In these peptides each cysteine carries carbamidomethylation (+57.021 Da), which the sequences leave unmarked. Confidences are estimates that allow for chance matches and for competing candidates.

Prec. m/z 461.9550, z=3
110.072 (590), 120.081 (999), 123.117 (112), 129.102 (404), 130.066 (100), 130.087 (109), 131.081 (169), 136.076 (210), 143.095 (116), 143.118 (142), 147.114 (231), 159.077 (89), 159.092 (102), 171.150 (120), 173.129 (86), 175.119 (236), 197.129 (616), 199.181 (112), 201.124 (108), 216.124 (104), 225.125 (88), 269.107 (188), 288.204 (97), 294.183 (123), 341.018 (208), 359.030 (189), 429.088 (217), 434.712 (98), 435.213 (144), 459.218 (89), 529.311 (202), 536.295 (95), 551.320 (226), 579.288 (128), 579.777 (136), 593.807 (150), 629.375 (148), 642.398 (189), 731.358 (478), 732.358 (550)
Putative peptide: RLSTAILNQVIR (high, 90%)
Formula: C60H110N20O17; Monoisotopic mass: 1382.8358 Da; Precursor mass error: +5.3 ppm; Matched intensity: 10%; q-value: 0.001; Residues whose order the peaks leave open: R1-A5, N8-V10
Explained peaks: 175.119 y1, 288.204 y2, 629.375 y5, 529.311 b5, 642.398 b6

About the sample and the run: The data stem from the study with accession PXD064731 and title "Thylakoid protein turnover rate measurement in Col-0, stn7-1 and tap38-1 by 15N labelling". The sample derives from Arabidopsis thaliana. Conditions of this sample: strain: Col-0; genotype: wild type; treatment: 15N metabolic labelling. Proteolytic enzyme: trypsin. Note that the data were acquired on Orbitrap Exploris 240 with HCD fragmentation.